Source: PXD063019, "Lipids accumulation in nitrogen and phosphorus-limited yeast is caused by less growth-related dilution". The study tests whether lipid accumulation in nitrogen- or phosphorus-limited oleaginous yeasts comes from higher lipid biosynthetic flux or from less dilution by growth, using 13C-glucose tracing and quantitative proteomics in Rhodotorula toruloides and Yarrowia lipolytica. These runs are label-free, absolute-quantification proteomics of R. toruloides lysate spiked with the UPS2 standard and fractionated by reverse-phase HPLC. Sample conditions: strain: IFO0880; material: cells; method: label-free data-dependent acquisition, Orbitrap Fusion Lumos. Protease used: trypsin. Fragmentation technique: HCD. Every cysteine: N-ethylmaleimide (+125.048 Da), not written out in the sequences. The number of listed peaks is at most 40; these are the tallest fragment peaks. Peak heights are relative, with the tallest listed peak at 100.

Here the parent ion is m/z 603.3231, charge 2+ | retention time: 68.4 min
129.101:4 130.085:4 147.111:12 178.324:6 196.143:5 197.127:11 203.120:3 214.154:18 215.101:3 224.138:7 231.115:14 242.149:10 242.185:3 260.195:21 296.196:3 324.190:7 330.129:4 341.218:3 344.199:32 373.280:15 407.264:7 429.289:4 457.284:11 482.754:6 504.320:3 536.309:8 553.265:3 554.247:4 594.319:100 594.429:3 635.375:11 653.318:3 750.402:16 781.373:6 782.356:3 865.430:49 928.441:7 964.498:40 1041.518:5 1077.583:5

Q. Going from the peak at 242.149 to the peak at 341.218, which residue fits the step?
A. A gap of 99.069 fits valine (V), residue mass 99.068.

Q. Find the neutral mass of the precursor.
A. Neutral mass = 2 × (m/z − 1.00728) = 1204.632 Da.

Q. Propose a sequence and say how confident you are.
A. QLVDDVEFLK
Conf.: 99%
Alternative assignments: none found

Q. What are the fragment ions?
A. [(129.10, "y1-H2O"), (130.09, "y1-NH3"), (147.11, "y1"), (214.15, "a2"), (215.10, "int VD"), (224.14, "b2-H2O"), (242.15, "b2"), (242.19, "y2-H2O"), (260.20, "y2"), (324.19, "b3-NH3"), (330.13, "int VDD"), (341.22, "b3"), (407.26, "y3"), (482.75, "y8^2"), (536.31, "y4"), (553.27, "b5-H2O"), (554.25, "b5-NH3"), (594.32, "parent-H2O^2"), (635.38, "y5"), (653.32, "b6-NH3"), (750.40, "y6"), (781.37, "b7-H2O"), (782.36, "b7-NH3"), (865.43, "y7"), (928.44, "b8-H2O"), (964.50, "y8"), (1041.52, "b9-H2O"), (1077.58, "y9")]

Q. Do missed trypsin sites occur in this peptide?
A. Missed cleavages: none.

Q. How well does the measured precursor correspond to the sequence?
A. By calculation the m/z is 603.3243, which means an error of -1.9 ppm.